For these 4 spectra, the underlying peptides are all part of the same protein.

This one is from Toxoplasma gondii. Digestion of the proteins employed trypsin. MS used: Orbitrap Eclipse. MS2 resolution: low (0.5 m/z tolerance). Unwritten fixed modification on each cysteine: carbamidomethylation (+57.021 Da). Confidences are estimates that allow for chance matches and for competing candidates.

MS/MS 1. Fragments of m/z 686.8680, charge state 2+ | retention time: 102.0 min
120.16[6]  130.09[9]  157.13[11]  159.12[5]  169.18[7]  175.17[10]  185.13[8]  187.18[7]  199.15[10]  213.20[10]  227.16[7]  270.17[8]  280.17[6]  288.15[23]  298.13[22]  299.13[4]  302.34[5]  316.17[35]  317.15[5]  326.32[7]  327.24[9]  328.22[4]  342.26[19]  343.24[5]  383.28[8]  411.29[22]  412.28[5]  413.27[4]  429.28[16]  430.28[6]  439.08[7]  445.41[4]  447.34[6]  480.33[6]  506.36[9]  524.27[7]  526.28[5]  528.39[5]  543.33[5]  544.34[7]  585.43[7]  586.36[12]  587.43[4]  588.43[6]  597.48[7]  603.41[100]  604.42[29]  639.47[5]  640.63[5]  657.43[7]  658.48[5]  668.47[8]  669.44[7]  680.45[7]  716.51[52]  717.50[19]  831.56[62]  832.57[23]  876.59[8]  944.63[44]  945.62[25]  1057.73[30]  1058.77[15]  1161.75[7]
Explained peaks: 175.17 -> y1; 506.36 -> y4; 603.41 -> y5; 302.34 -> y5 2+; 716.51 -> y6; 831.56 -> y7; 944.63 -> y8; 1057.73 -> y9; 316.17 -> b2; 429.28 -> b3; 657.43 -> b5; 157.13 -> y1-H2O; 585.43 -> y5-H2O; 586.36 -> y5-NH3; 298.13 -> b2-H2O; 411.29 -> b3-H2O; 639.47 -> b5-H2O; 288.15 -> a2; 120.16 -> immonium F; 159.12 -> immonium W; 430.28 -> b3 isotope; 587.43 -> y5-NH3 isotope; 604.42 -> y5 isotope; 717.50 -> y6 isotope; 832.57 -> y7 isotope; 945.62 -> y8 isotope; 1058.77 -> y9 isotope
Call: EWLLDLPPFSR, 99%

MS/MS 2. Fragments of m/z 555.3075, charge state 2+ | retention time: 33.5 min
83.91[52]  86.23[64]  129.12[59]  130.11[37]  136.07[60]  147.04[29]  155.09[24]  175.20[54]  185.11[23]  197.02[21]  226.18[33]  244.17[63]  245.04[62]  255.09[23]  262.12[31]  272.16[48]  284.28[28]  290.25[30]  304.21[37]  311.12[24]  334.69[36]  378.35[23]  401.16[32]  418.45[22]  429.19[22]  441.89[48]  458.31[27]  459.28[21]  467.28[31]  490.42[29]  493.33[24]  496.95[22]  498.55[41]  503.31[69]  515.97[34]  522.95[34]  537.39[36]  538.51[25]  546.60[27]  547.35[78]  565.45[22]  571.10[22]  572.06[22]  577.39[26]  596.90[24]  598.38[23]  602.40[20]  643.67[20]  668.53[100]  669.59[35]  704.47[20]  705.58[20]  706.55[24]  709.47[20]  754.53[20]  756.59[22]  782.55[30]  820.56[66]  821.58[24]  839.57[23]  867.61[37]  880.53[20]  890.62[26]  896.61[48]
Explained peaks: 175.20 -> y1; 272.16 -> y2; 458.31 -> y4; 668.53 -> y6; 334.69 -> y6 2+; 782.55 -> y7; 839.57 -> y8; 896.61 -> y9; 197.02 -> b2-NH3; 311.12 -> b4-NH3; 546.60 -> precursor-H2O 2+; 86.23 -> immonium L/I; 669.59 -> y6 isotope
Call: VNGGNPLSVPR, 99%

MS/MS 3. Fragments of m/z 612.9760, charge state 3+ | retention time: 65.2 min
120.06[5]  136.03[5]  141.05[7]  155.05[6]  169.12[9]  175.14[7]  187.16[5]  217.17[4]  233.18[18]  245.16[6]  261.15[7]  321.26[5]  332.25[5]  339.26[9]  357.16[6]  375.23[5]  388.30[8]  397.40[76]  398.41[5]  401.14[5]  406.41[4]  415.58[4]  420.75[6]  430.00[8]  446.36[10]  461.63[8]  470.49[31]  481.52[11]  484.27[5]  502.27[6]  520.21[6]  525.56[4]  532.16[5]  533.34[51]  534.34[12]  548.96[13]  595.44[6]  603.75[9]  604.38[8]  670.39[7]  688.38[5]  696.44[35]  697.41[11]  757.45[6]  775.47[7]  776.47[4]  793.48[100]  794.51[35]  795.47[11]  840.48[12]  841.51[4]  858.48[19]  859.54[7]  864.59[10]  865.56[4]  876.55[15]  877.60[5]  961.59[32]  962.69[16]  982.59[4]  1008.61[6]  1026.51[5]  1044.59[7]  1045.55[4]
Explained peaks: 175.14 -> y1; 375.23 -> y3; 446.36 -> y4; 533.34 -> y5; 696.44 -> y6; 793.48 -> y7; 397.40 -> y7 2+; 864.59 -> y8; 961.59 -> y9; 481.52 -> y9 2+; 357.16 -> b4; 688.38 -> b7; 876.55 -> b9; 1044.59 -> b11; 245.16 -> y2-NH3; 339.26 -> b4-H2O; 670.39 -> b7-H2O; 757.45 -> b8-H2O; 858.48 -> b9-H2O; 430.00 -> b9-H2O 2+; 120.06 -> immonium F; 534.34 -> y5 isotope; 697.41 -> y6 isotope; 794.51 -> y7 isotope; 859.54 -> b9-H2O isotope; 865.56 -> y8 isotope; 877.60 -> b9 isotope; 962.69 -> y9 isotope
Call: GPTTPFSSTPAPYSAISR, 99%

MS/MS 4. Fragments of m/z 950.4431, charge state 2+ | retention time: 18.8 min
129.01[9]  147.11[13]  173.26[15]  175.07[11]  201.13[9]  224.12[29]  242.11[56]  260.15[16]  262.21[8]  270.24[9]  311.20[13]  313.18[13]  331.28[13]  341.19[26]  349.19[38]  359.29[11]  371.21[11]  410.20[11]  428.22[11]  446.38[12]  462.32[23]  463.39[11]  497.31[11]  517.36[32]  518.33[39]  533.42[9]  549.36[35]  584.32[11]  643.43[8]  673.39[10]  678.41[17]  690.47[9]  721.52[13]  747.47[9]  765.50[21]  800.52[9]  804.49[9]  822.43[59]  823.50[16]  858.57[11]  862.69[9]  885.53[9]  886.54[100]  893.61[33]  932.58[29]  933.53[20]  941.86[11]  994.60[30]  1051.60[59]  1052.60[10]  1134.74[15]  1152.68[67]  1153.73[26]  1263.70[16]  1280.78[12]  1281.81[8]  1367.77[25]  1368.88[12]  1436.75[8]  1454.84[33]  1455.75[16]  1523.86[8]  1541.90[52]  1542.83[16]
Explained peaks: 147.11 -> y1; 262.21 -> y2; 349.19 -> y3; 462.32 -> y4; 549.36 -> y5; 678.41 -> y6; 765.50 -> y7; 822.43 -> y8; 893.61 -> y9; 994.60 -> y10; 1051.60 -> y11; 1152.68 -> y12; 1280.78 -> y13; 1367.77 -> y14; 1454.84 -> y15; 1541.90 -> y16; 260.15 -> b3; 359.29 -> b4; 446.38 -> b5; 533.42 -> b6; 747.47 -> y7-H2O; 804.49 -> y8-H2O; 517.36 -> y11-H2O 2+; 1263.70 -> y13-NH3; 1436.75 -> y15-H2O; 862.69 -> y18-H2O 2+; 331.28 -> a4 or y3-H2O; 1523.86 -> a17 or y16-H2O; 941.86 -> precursor-H2O 2+; 823.50 -> y8 isotope; 1052.60 -> y11 isotope; 1153.73 -> y12 isotope; 1281.81 -> y13 isotope; 1368.88 -> y14 isotope; 1455.75 -> y15 isotope; 1542.83 -> y16 isotope
Call: ASTVSSSQTGTAGSESISDK, 99%

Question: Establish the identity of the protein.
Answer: Uncharacterized protein (TGME49_264040, S8F8E7).

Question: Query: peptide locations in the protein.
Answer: GPTTPFSSTPAPYSAISR (32-49), ASTVSSSQTGTAGSESISDK (50-69), EWLLDLPPFSR (88-98), VNGGNPLSVPR (201-211).

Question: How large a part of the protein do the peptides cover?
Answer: They cover 60 of 220 residues (27%).